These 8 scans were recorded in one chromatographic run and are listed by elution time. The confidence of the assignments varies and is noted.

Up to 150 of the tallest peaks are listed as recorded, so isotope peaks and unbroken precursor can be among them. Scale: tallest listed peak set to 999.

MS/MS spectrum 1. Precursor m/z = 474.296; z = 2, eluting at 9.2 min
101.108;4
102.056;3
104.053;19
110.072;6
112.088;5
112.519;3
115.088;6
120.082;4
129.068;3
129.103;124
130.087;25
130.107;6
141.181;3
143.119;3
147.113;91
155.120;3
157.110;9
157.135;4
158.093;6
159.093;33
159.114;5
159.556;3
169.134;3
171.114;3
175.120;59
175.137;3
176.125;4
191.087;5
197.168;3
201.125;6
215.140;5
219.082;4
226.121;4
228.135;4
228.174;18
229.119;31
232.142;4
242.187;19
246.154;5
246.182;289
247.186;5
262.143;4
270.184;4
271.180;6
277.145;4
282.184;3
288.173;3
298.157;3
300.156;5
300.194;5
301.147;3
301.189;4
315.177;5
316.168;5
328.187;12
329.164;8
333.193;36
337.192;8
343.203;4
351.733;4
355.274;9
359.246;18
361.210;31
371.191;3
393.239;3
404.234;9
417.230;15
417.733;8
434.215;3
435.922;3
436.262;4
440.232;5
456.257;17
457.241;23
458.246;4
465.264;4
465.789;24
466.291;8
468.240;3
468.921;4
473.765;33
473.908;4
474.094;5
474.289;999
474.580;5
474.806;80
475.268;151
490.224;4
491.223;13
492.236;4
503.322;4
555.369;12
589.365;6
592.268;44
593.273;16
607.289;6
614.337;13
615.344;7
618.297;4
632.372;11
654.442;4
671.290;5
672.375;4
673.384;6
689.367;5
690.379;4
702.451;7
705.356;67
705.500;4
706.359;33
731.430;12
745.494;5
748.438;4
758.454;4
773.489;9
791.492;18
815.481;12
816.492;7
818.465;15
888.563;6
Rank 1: RHVPVLAR, probability 90%
Mods: none
Identified fragments: 110.072 is H immonium, 112.088 is R-NH3 immonium, 157.110 is y1-H2O, 158.093 is y1-NH3, 175.120 is y1, 176.125 is y1+i, 246.154 is y2, 277.145 is b2-NH3, 351.733 is b6(2+), 359.246 is y3, 393.239 is b3, 465.789 is precursor-NH3(2+), 466.291 is precursor-NH3(2+)+i, 555.369 is y5, 589.365 is b5, 654.442 is y6, 702.451 is b6, 745.494 is a7, 773.489 is b7, 791.492 is y7

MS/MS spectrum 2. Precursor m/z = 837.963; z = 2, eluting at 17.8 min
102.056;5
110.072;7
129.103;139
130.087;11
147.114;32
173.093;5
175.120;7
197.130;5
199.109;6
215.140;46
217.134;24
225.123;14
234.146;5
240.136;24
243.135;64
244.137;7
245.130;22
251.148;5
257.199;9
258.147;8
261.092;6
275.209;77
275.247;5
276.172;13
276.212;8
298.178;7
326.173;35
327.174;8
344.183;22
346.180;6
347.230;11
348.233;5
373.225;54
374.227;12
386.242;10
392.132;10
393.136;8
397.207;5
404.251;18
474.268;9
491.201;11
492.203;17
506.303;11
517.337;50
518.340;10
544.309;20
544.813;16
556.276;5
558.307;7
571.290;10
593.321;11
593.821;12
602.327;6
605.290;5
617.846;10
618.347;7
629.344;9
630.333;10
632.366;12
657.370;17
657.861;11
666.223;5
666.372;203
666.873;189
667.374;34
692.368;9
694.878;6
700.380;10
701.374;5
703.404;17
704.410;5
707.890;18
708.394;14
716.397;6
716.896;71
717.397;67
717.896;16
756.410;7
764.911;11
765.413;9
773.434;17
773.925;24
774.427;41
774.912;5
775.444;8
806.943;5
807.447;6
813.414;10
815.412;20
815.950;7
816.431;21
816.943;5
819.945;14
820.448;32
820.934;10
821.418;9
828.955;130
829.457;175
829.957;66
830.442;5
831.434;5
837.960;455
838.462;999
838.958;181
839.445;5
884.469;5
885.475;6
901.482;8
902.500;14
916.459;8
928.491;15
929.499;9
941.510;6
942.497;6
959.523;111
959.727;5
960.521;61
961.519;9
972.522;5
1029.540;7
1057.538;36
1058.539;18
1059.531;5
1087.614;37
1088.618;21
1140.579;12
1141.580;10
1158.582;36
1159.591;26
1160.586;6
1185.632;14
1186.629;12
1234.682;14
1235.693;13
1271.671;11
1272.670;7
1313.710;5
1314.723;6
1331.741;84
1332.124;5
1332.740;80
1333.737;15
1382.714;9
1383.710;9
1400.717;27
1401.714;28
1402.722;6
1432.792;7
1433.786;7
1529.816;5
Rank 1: ELTPFKGQAADLEKK, probability 99%
Mods: none
Identified fragments: 102.056 is a1, 129.103 is y1-H2O, 130.087 is y1-NH3, 147.114 is y1, 199.109 is TP internal, 215.140 is a2, 217.134 is PF-CO internal, 225.123 is b2-H2O, 240.136 is EK-H2O internal, 243.135 is b2, 244.137 is b2+i, 245.130 is PF internal, 257.199 is y2-H2O, 258.147 is EK internal, 275.209 is y2, 276.172 is FK internal, 276.212 is y2+i, 326.173 is b3-H2O, 327.174 is b3-H2O+i, 344.183 is b3, 346.180 is TPF internal, 373.225 is PFK internal, 374.227 is PFK internal+i, 386.242 is y3-H2O, 404.251 is y3, 517.337 is y4, 518.340 is y4+i, 544.309 is y10(2+), 544.813 is y10(2+)+i, 558.307 is PFKGQ internal, 571.290 is b11-NH3(2+), 617.846 is y11(2+), 618.347 is y11(2+)+i, 629.344 is PFKGQA internal, 632.366 is y5, 657.370 is y12-H2O(2+), 657.861 is y12-NH3(2+), 666.372 is y12(2+), 666.873 is y12(2+)+i, 667.374 is y12(2+)+2i, 703.404 is y6, 704.410 is y6+i, 707.890 is y13-H2O(2+), 708.394 is y13-H2O(2+)+i, 716.397 is b6, 716.896 is y13(2+), 717.397 is y13(2+)+i, 717.896 is y13(2+)+2i, 764.911 is b14(2+), 765.413 is b14(2+)+i, 828.955 is precursor-H2O(2+), 829.457 is precursor-NH3(2+), 829.957 is precursor-NH3(2+)+i, 837.960 is precursor(2+), 885.475 is y8-NH3, 901.482 is b8, 902.500 is y8, 941.510 is y9-H2O, 942.497 is y9-NH3, 959.523 is y9, 960.521 is y9+i, 961.519 is y9+2i, 972.522 is b9, 1087.614 is y10, 1088.618 is y10+i, 1140.579 is b11-H2O, 1141.580 is b11-H2O+i, 1158.582 is b11, 1159.591 is b11+i, 1160.586 is b11+2i, 1234.682 is y11, 1235.693 is y11+i, 1271.671 is b12, 1272.670 is b12+i, 1313.710 is y12-H2O, 1314.723 is y12-NH3, 1331.741 is y12, 1332.740 is y12+i, 1333.737 is y12+2i, 1382.714 is b13-H2O, 1383.710 is b13-H2O+i, 1400.717 is b13, 1401.714 is b13+i, 1402.722 is b13+2i, 1432.792 is y13, 1433.786 is y13+i

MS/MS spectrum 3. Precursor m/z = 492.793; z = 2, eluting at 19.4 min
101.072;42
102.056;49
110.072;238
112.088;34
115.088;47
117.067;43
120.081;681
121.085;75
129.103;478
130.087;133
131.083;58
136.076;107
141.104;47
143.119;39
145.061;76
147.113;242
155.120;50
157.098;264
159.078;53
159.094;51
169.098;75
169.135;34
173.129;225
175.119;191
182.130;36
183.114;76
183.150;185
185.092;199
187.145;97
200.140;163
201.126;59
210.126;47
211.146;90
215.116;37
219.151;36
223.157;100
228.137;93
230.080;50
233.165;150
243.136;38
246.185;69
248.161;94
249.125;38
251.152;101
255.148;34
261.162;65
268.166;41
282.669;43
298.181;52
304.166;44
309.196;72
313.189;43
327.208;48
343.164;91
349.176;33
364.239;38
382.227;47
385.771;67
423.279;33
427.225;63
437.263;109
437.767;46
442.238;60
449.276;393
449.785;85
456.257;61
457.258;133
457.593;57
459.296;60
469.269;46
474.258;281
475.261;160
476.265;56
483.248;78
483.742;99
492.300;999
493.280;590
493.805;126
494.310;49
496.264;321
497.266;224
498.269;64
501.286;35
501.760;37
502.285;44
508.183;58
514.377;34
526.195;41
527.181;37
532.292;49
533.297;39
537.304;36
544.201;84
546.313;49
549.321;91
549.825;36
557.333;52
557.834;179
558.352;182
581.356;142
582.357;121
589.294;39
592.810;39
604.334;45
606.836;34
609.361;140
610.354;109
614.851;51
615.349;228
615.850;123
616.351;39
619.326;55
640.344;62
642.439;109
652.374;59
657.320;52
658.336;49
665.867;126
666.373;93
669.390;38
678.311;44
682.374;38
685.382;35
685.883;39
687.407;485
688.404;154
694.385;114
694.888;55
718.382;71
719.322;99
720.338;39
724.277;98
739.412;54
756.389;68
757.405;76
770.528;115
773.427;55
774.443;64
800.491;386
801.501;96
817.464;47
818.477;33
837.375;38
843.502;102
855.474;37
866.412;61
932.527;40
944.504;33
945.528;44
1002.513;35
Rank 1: SPIEVNVVK, probability 99%
Mods: none
Identified fragments: 102.056 is E immonium, 129.103 is y1-H2O, 130.087 is y1-NH3, 147.113 is y1, 157.098 is a2, 185.092 is b2, 246.185 is y2, 298.181 is b3, 313.189 is VNV internal, 343.164 is EVN internal, 427.225 is b4, 449.276 is y8(2+), 459.296 is y4, 558.352 is y5, 640.344 is b6, 652.374 is PIEVNV internal, 669.390 is y6-H2O, 687.407 is y6, 739.412 is b7, 800.491 is y7, 801.501 is y7+i

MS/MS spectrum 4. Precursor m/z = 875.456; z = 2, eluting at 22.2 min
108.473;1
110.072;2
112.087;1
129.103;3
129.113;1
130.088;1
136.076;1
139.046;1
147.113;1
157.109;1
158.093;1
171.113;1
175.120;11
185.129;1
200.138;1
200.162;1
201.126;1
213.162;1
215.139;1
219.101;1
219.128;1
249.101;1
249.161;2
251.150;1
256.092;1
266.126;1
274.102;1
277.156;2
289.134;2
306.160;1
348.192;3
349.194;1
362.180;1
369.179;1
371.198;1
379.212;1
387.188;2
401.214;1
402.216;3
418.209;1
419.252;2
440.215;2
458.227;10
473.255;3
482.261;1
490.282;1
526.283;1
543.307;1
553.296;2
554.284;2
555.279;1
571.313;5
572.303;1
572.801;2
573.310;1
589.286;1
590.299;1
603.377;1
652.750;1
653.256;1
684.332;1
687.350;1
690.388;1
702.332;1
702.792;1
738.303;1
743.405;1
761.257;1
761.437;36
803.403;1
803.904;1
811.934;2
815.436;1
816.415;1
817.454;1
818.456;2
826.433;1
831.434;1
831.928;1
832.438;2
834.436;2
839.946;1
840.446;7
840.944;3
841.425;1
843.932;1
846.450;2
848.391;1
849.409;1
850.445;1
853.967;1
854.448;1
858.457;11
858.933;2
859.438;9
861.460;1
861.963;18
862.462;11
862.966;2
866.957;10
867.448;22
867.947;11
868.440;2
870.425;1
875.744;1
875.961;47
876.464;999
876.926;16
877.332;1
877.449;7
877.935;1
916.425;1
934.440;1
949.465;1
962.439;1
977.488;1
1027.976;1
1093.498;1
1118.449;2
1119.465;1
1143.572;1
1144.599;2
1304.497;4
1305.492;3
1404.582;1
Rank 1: QHILDNPDFIRPER, probability 80%
Identified fragments: 110.072 is H immonium, 112.087 is R-NH3 immonium, 129.113 is R immonium, 157.109 is y1-H2O, 158.093 is y1-NH3, 175.120 is y1, 249.101 is b2-NH3, 266.126 is b2, 362.180 is b3-NH3, 379.212 is b3, 401.214 is y3, 458.227 is b8-H2O(2+), 572.303 is y9(2+), 590.299 is b5-NH3, 817.454 is y6, 866.957 is precursor-NH3(2+), 916.425 is b8-NH3, 1143.572 is y9

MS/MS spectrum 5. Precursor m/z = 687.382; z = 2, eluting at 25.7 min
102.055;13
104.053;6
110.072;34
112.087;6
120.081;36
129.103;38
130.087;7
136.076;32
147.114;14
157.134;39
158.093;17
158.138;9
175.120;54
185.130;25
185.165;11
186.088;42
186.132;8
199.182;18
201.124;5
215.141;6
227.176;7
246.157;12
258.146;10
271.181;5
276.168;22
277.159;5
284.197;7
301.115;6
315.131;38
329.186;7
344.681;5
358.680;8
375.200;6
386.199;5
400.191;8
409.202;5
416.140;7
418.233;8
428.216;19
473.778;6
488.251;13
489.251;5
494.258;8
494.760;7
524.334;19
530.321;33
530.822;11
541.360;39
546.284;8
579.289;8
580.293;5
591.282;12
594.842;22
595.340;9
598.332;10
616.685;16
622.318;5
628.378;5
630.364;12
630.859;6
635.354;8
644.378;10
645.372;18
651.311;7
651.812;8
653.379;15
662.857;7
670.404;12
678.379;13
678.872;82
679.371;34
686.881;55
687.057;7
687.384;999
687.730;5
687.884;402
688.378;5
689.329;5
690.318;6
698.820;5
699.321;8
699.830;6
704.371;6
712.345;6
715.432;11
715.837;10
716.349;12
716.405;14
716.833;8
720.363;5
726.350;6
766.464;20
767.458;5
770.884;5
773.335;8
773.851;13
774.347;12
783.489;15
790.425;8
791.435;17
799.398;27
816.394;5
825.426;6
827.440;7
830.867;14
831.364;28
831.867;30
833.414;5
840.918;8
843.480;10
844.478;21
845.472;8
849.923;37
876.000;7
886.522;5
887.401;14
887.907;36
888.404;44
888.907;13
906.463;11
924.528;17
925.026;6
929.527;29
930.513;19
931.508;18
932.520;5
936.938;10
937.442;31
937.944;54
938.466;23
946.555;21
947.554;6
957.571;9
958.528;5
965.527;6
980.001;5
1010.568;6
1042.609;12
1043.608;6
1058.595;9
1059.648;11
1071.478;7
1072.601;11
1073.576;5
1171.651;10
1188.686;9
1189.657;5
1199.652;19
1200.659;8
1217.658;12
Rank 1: NAELYLEPLRR, probability 99%
Mods: none
Identified fragments: 102.055 is E immonium, 112.087 is R-NH3 immonium, 136.076 is Y immonium, 158.093 is a2, 175.120 is y1, 186.088 is b2, 315.131 is b3, 428.216 is b4, 473.778 is y7(2+), 524.334 is y4-NH3, 530.321 is y8(2+), 530.822 is y8(2+)+i, 541.360 is y4, 591.282 is b5, 594.842 is y9(2+), 595.340 is y9(2+)+i, 630.364 is y10(2+), 653.379 is y5-NH3, 670.404 is y5, 678.379 is precursor-H2O(2+), 678.872 is precursor-NH3(2+), 679.371 is precursor-NH3(2+)+i, 687.384 is precursor(2+), 687.884 is precursor(2+)+i, 704.371 is b6, 766.464 is y6-NH3, 783.489 is y6, 816.394 is b7-NH3, 833.414 is b7, 929.527 is y7-NH3, 946.555 is y7, 947.554 is y7+i, 1042.609 is y8-NH3, 1043.608 is y8-NH3+i, 1059.648 is y8, 1171.651 is y9-NH3, 1188.686 is y9, 1199.652 is b10, 1200.659 is b10+i
Probable co-eluting peptide: LLGKDTYFLTGTDEHGDKIVQAAEK/4 at m/z 688.11, with 147.114 is y1, 227.176 is b2, 284.197 is b3, 418.233 is y4, 791.435 is b7, 1058.595 is y10

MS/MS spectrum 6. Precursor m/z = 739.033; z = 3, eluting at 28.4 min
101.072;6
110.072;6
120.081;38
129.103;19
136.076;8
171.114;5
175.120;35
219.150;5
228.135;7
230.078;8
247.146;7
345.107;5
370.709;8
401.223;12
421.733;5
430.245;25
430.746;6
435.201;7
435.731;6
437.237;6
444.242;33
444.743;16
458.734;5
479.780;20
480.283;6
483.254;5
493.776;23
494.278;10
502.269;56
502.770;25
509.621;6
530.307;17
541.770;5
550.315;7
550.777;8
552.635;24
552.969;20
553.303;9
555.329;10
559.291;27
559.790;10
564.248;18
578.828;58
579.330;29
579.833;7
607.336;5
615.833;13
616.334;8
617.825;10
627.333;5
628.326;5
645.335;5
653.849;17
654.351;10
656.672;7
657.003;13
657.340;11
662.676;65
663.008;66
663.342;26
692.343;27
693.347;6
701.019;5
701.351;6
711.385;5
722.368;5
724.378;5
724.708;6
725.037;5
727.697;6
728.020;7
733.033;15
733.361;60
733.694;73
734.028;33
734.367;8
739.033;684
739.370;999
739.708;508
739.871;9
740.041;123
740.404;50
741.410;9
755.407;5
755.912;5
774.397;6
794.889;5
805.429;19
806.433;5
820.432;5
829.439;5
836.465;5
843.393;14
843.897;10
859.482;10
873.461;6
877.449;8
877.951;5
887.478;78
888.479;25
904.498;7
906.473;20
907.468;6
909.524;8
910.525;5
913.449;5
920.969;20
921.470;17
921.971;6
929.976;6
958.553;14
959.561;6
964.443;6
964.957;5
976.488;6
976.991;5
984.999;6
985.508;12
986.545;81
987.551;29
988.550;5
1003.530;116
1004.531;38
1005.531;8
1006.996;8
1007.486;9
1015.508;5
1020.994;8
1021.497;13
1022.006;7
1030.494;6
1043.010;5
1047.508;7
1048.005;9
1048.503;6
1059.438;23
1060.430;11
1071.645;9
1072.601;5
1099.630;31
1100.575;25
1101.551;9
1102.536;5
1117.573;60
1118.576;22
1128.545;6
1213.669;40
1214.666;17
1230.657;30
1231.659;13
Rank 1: NDQSDEVRDLLERDNQLR, probability 90%
Mods: none
Identified fragments: 101.072 is Q immonium, 175.120 is y1, 230.078 is b2, 401.223 is y6(2+), 530.307 is y4, 578.828 is y9(2+), 579.330 is y9(2+)+i, 579.833 is y9(2+)+2i, 645.335 is y5, 662.676 is y16(3+), 663.008 is y16(3+)+i, 663.342 is y16(3+)+2i, 701.019 is y17(3+), 701.351 is y17(3+)+i, 733.033 is precursor-H2O(3+), 733.361 is precursor-NH3(3+), 733.694 is precursor-NH3(3+)+i, 734.028 is precursor-NH3(3+)+2i, 734.367 is precursor-NH3(3+)+3i, 739.033 is precursor(3+), 739.370 is precursor(3+)+i, 739.708 is precursor(3+)+2i, 740.041 is precursor(3+)+3i, 755.407 is y12-NH3(2+), 755.912 is y12-NH3(2+)+i, 843.393 is b14(2+), 843.897 is b14(2+)+i, 877.449 is y14-NH3(2+), 877.951 is y14-NH3(2+)+i, 913.449 is y7-NH3, 920.969 is y15-NH3(2+), 921.470 is y15-NH3(2+)+i, 921.971 is y15-NH3(2+)+2i, 964.443 is b16(2+), 984.999 is y16-NH3(2+), 985.508 is y16-NH3(2+)+i, 1020.994 is b17(2+), 1021.497 is b17(2+)+i, 1022.006 is b17(2+)+2i, 1059.438 is b9

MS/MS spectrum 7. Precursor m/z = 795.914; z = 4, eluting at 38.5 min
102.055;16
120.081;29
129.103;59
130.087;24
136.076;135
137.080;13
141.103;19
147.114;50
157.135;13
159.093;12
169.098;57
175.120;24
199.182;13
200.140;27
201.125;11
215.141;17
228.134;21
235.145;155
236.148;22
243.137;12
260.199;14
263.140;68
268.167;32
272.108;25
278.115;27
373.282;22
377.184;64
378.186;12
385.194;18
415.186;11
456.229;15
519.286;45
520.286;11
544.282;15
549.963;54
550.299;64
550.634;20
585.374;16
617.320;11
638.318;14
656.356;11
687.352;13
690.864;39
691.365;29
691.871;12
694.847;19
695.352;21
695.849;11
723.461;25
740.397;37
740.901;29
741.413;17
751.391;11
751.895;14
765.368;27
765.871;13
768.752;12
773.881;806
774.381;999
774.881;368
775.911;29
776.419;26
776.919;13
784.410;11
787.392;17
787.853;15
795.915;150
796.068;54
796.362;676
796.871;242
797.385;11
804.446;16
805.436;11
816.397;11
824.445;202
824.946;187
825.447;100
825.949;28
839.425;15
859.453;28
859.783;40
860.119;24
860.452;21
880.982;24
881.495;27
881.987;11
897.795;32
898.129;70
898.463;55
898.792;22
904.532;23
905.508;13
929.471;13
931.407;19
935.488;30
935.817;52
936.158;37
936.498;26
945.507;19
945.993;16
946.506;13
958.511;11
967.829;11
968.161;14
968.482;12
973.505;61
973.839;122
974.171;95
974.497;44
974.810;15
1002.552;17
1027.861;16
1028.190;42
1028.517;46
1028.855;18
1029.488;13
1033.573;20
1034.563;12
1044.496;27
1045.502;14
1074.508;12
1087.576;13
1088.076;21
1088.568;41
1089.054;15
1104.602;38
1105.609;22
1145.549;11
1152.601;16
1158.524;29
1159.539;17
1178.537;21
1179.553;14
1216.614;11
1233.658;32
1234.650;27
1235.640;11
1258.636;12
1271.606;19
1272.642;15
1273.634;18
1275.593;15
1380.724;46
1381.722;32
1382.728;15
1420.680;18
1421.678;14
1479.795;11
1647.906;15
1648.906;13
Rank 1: VYNLDGSEKGDIELPAVFEAEYRPDLIK, probability 99%
Mods: none
Identified fragments: 102.055 is E immonium, 120.081 is F immonium, 129.103 is y1-H2O, 130.087 is y1-NH3, 136.076 is Y immonium, 137.080 is Y immonium+i, 147.114 is y1, 235.145 is a2, 236.148 is a2+i, 260.199 is y2, 263.140 is b2, 268.167 is PAV internal, 373.282 is y3, 377.184 is b3, 378.186 is b3+i, 415.186 is GDIE internal, 544.282 is PAVFE internal, 549.963 is y14(3+), 550.299 is y14(3+)+i, 550.634 is y14(3+)+2i, 690.864 is y11(2+), 691.365 is y11(2+)+i, 691.871 is y11(2+)+2i, 723.461 is y6-H2O, 740.397 is y12(2+), 740.901 is y12(2+)+i, 775.911 is y13(2+), 776.419 is y13(2+)+i, 776.919 is y13(2+)+2i, 795.915 is precursor(4+), 824.445 is y14(2+), 824.946 is y14(2+)+i, 825.447 is y14(2+)+2i, 825.949 is y14(2+)+3i, 859.453 is y23(3+), 859.783 is y23(3+)+i, 860.119 is y23(3+)+2i, 860.452 is y23(3+)+3i, 880.982 is y15(2+), 897.795 is y24(3+), 898.129 is y24(3+)+i, 898.463 is y24(3+)+2i, 898.792 is y24(3+)+3i, 904.532 is y7, 935.488 is y25(3+), 935.817 is y25(3+)+i, 936.158 is y25(3+)+2i, 936.498 is y25(3+)+3i, 945.507 is y16(2+), 973.505 is y26(3+), 973.839 is y26(3+)+i, 974.171 is y26(3+)+2i, 974.497 is y26(3+)+3i, 1027.861 is y27(3+), 1028.190 is y27(3+)+i, 1028.517 is y27(3+)+2i, 1028.855 is y27(3+)+3i, 1033.573 is y8, 1087.576 is y9-NH3, 1088.076 is y19(2+), 1104.602 is y9, 1105.609 is y9+i, 1178.537 is b11, 1216.614 is y10-NH3, 1233.658 is y10, 1380.724 is y11, 1381.722 is y11+i, 1382.728 is y11+2i, 1420.680 is b13, 1421.678 is b13+i, 1479.795 is y12, 1647.906 is y14, 1648.906 is y14+i

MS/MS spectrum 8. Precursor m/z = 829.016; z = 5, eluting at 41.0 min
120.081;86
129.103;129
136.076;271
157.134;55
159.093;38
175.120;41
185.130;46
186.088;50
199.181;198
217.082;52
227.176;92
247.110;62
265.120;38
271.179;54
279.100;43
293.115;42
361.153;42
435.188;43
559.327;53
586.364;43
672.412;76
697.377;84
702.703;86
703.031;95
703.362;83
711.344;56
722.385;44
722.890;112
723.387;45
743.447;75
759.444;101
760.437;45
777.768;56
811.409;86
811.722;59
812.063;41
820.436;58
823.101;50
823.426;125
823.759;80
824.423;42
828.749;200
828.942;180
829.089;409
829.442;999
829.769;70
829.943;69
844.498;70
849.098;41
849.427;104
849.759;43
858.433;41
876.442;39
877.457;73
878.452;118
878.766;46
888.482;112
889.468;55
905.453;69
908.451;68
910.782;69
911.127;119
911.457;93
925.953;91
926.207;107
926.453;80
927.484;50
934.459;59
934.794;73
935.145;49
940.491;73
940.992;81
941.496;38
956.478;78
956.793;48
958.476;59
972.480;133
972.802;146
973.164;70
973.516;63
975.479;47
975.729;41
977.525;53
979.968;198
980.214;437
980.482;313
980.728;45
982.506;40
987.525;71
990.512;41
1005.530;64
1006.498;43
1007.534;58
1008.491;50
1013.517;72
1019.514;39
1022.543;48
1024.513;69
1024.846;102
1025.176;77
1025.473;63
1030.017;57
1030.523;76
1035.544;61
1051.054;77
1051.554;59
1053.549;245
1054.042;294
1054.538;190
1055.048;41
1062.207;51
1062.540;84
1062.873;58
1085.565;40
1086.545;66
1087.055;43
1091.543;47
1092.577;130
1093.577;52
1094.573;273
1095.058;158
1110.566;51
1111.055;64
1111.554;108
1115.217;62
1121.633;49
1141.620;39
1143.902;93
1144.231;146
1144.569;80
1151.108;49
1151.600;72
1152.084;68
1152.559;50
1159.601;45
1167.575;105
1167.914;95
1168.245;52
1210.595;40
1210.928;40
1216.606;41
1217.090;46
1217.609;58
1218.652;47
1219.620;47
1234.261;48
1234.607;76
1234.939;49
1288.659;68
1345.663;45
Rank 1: AAYEYLVM[+15.9949]LGVNAGQLEMISYGKERPAVEGHGEAAWSK, probability 85%
Mods: oxidation on M8
Identified fragments: 129.103 is y1-H2O, 136.076 is Y immonium, 159.093 is W immonium, 435.188 is b4, 711.344 is b6, 811.409 is y22(3+), 849.098 is y23(3+), 849.427 is y23(3+)+i, 849.759 is y23(3+)+2i, 876.442 is y16(2+), 910.782 is y25(3+), 934.459 is y26(3+), 934.794 is y26(3+)+i, 935.145 is b25(3+), 972.480 is y27(3+), 1024.513 is y29(3+), 1024.846 is y29(3+)+i, 1025.176 is y29(3+)+2i, 1030.017 is y19(2+), 1030.523 is y19(2+)+i, 1062.207 is y30(3+), 1062.540 is y30(3+)+i, 1062.873 is y30(3+)+2i, 1086.545 is y20(2+), 1087.055 is y20(2+)+i, 1152.084 is y21(2+), 1152.559 is y11-H2O, 1216.606 is y22(2+), 1217.609 is b34(3+)
Probable co-eluting peptide: GAGISFEDRILEGPAETAIVDAVR/3 at m/z 829.44, with 175.120 is y1, 186.088 is b3, 559.327 is y5, 672.412 is y6, 743.447 is y7, 844.498 is y8, 1288.659 is b12

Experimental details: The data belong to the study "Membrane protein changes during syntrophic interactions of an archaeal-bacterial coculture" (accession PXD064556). The study covers Nitratidesulfovibrio vulgaris str. Hildenborough and Methanococcus maripaludis S2. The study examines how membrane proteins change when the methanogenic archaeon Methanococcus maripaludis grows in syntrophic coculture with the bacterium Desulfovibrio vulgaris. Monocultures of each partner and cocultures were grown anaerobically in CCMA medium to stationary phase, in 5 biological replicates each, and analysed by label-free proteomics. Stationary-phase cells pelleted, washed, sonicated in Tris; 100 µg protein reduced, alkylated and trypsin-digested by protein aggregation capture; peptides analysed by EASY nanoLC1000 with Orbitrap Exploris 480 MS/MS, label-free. Sample details: material: whole cells; medium: CCMA medium, anaerobic, 37 °C; time: stationary phase. Cleaved with trypsin. Which instrument and fragmentation? Orbitrap Exploris 480 and HCD.